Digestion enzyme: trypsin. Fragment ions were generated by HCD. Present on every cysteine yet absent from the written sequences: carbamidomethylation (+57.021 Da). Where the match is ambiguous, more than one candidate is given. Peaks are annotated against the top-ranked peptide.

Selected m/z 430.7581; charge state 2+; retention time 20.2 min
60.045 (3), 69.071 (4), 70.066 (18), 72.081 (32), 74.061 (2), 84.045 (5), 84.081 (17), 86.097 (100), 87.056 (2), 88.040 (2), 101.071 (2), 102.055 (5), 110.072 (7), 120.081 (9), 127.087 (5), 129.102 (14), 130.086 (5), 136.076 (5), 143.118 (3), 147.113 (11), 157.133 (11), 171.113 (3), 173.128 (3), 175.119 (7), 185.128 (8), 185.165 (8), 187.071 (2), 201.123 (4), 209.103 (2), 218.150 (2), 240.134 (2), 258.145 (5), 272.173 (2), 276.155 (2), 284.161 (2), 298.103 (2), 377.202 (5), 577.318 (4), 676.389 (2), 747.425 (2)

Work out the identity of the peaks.
147.113  y_1 +K
276.155  y_2 +E
377.202  y_3 +T
577.318  y_5 +SL
676.389  y_6 +V
747.425  y_7 +A
185.128  b_2 +IA
129.102  y_1-H2O
130.086  y_1-NH3
258.145  y_2-H2O
157.133  a_2
143.118  int(AV-CO)
171.113  int(AV)
173.128  int(SL-CO)
201.123  int(SL)
60.045  imm S
72.081  imm V
74.061  imm T
84.045  imm E-H2O
84.081  imm K-NH3
86.097  imm L/I
102.055  imm E

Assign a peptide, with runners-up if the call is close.
IAVSLTEK, secure, 99%

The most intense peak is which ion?
m/z 86.097 represents imm L/I, namely the immonium ion of leucine or isoleucine.

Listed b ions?
b2.

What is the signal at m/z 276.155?
The peak at m/z 276.155 is the ion y_2, which here means the last 2 residues (EK), charge 1+.